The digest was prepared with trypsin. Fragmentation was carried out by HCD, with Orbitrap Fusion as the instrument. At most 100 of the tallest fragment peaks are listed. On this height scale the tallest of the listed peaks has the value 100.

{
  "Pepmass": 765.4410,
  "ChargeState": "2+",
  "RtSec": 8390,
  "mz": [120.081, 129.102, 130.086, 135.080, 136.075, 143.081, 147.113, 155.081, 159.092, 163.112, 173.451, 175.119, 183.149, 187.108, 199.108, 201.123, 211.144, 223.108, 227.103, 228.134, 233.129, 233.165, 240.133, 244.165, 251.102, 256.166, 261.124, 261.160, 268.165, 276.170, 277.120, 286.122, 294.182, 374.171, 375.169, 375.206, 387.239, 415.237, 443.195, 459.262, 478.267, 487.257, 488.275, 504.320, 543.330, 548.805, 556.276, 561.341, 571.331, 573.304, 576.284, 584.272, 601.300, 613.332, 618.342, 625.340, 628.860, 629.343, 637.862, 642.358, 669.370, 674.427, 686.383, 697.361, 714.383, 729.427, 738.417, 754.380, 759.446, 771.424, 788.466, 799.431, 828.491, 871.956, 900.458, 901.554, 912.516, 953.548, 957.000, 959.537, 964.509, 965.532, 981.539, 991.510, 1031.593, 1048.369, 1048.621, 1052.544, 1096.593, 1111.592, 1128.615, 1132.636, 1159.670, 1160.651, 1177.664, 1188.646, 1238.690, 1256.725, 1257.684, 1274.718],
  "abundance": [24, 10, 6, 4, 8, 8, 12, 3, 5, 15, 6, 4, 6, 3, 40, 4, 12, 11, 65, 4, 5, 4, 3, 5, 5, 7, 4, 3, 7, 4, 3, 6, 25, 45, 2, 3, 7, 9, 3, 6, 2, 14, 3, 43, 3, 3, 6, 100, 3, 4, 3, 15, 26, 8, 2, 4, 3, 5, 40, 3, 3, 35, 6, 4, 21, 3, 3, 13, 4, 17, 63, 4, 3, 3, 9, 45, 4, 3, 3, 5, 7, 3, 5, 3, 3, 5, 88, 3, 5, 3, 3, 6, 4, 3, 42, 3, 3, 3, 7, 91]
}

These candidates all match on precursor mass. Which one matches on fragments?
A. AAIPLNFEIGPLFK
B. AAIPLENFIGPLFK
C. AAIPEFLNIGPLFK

Selected: C, AAIPEFLNIGPLFK. b and y ions with a match: 10 for A, 10 for B and 13 for C.

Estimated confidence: 99%
Ions assigned: imm F at 120.081; y1-H2O+ at 129.102; y1-NH3+ at 130.086; b2+ at 143.081; y1+ at 147.113; GP internal at 155.081; IP-CO internal at 183.149; PE-CO internal at 199.108; IP internal at 211.144; PE internal at 227.103; LN internal at 228.134; FL-CO internal at 233.165; b3+ at 256.166; FL internal at 261.160; IGP internal at 268.165; y2-H2O+ at 276.170; EF internal at 277.120; y2+ at 294.182; PEF internal at 374.171; FLN internal at 375.206; GPLF internal at 415.237; IPEF internal at 487.257; y4+ at 504.320; y5+ at 561.341; PEFLN internal at 601.300; y11-H2O++ at 628.860; y11++ at 637.862; y6+ at 674.427; PEFLNI internal at 714.383; y7+ at 788.466; y8+ at 901.554; y9-NH3+ at 1031.593; y9+ at 1048.621; y10+ at 1177.664; y11-NH3+ at 1257.684; y11+ at 1274.718